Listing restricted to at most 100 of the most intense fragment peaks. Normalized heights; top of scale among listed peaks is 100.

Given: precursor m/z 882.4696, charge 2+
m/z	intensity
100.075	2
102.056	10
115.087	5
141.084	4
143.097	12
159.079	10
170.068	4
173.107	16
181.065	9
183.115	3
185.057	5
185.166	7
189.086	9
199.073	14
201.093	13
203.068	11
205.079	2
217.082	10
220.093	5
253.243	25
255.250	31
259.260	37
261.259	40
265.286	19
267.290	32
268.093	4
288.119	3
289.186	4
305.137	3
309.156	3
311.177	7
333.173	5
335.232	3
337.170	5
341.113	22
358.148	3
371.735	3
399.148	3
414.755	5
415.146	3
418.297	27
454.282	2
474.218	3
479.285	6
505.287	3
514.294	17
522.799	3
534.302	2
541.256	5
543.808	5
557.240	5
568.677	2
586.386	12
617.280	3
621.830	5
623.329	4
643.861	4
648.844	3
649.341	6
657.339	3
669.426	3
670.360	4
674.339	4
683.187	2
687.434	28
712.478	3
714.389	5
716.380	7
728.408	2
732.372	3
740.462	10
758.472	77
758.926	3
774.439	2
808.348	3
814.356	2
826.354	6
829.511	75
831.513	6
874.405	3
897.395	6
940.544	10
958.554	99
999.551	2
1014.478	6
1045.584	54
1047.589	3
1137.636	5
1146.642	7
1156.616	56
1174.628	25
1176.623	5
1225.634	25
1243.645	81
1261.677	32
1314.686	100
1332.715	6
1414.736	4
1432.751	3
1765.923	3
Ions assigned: 102.056 immonium E | 189.086 int. ES-CO | 199.073 int. ES-H2O | 203.068 y2-NH3 | 217.082 int. ES | 220.093 y2 | 288.119 int. AES | 333.173 y3 | 418.297 b1 | 586.386 b3 | 669.426 b4-H2O | 687.434 b4 | 740.462 b5-H2O | 758.472 b5 | 829.511 b6 | 940.544 b7-H2O | 958.554 b7 | 1045.584 b8 | 1156.616 b9-H2O | 1174.628 b9 | 1243.645 b10-H2O | 1314.686 b11-H2O
Proposed sequence: (+304.21)-LPATAAESESAVISN
ID confidence: very high
Also possible: none
Share of listed intensity explained: 55%
Cleavages seen: 10 of 14
Precursor neutral mass: 1762.925 Da

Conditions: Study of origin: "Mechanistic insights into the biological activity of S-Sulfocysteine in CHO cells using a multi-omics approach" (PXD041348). Sample from Cricetulus griseus. Conditions of this sample: run type: fraction series; strain: CHO-K1 GS; material: cells; extract: tryptic peptides, high pH reversed-phase fraction; fraction: fraction 1. Proteolytic enzyme: trypsin. MS instrument: timsTOF Pro.